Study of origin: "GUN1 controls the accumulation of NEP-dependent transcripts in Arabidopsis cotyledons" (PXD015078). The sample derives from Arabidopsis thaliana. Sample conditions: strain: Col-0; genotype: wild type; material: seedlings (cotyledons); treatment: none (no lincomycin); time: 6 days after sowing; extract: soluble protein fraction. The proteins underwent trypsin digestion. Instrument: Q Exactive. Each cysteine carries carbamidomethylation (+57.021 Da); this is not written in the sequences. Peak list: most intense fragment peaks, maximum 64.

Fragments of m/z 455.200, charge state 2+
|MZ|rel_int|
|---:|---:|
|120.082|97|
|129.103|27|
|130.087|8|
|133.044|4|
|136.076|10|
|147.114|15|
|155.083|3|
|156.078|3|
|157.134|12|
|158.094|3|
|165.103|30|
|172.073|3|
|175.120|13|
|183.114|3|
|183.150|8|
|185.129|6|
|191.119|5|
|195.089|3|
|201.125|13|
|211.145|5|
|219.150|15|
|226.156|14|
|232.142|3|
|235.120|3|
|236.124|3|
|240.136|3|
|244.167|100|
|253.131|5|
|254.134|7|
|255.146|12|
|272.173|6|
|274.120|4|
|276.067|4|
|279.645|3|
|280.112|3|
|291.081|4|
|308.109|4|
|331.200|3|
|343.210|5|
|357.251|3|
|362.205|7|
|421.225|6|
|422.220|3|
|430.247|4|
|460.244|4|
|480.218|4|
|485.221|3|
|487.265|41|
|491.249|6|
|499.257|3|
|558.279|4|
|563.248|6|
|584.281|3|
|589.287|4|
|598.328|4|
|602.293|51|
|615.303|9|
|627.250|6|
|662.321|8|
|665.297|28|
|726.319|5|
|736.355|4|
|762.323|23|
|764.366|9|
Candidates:
  FCDGSAPR (0.99)
PTMs: only the fixed ones; Elemental formula: C37H56N12O13S; Share of listed intensity explained: 37%; Cleavages seen: 7 of 7; Precursor neutral mass: 908.385 Da; Order taken from the database: none
Fragment matches:
- y1, 175.12
- y2, 272.17
- y3, 343.21
- y4, 430.25
- y5, 487.27
- y6, 602.29
- y7, 762.32
- b2, 308.11
- y1-NH3, 158.09
- y2-NH3, 255.15
- y6-H2O, 584.28
- a2, 280.11
- Imm-F, 120.08
- Imm-C(cam), 133.04